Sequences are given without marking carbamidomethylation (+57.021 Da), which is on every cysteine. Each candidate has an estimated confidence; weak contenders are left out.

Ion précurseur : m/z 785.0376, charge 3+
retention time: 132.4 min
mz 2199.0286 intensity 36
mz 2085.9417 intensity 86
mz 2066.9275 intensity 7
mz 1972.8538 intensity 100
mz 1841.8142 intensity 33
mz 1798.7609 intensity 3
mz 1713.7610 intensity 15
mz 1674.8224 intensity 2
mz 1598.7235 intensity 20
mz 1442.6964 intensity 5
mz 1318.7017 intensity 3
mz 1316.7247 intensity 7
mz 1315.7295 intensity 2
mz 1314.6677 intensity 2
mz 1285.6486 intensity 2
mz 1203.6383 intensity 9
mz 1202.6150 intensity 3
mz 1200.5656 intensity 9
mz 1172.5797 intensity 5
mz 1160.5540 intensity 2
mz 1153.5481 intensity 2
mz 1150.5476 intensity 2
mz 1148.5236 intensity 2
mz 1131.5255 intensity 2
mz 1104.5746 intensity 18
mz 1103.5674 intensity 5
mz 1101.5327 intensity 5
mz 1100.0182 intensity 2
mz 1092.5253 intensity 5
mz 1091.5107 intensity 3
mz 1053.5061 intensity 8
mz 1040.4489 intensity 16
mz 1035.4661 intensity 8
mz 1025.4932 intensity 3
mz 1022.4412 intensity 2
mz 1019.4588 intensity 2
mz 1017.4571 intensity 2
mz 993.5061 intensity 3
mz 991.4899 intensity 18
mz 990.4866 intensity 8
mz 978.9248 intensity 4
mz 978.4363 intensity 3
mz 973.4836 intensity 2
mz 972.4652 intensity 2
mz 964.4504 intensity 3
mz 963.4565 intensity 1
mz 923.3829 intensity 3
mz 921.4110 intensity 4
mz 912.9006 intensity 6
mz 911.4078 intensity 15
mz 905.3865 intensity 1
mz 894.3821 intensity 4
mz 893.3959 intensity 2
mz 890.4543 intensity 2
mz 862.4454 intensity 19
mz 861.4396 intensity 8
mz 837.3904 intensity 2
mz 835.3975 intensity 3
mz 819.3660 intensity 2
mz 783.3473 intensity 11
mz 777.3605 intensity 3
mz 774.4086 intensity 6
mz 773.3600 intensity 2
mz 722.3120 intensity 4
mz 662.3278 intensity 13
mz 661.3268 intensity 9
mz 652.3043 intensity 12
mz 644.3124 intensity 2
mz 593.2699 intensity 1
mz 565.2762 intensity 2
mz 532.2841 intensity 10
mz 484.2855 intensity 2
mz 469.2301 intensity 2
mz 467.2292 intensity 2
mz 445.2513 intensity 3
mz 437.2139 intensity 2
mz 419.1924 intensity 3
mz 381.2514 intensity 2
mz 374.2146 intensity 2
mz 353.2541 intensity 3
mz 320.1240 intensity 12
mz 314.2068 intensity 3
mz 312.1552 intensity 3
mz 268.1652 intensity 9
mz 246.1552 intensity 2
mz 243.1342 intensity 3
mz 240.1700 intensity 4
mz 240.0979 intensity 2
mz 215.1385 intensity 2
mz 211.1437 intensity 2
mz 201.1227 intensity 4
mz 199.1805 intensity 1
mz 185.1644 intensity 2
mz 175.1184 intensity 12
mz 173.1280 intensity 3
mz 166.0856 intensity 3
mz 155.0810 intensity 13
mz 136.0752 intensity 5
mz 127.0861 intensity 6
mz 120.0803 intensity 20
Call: GPLLMQDIYFLEQMSQFDR, carrying a sodium ion in place of a proton (+21.982 Da) at an undetermined site
Estimated confidence: 90%
Alternative assignments: none in contention
Neutral mass: 2352.091 Da
Interpreted peaks: y15 1972.85, y16 2085.94, y17 2199.03, y14 1841.81, Imm-F 120.08, a8 862.45, y8 1040.45, y13 1713.76, y7 911.41, b2 155.08, y1 175.12, y5 652.30, y6 783.35, b10 1200.57, b3 268.17, b9 1053.51, a2 127.09, y14-NH3²⁺ 912.90, a10 1172.58, Imm-Y 136.08, b12 1442.70, a3 240.17, y14²⁺ 921.41, y7-NH3 894.38, int(LE) 243.13, a4 353.25, y17-NH3²⁺ 1091.51, b7 777.36, y9 1153.55, y17²⁺ 1100.02, int(PL) 211.14, int(LE-CO) 215.14, y3 437.21, b8 890.45, y4 565.28, y8-H2O 1022.44, y7-H2O 893.40, b4 381.25

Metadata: The sample comes from Staphylococcus aureus. Enzymatic digestion was performed using trypsin. Acquisition instrument: Orbitrap Fusion Lumos.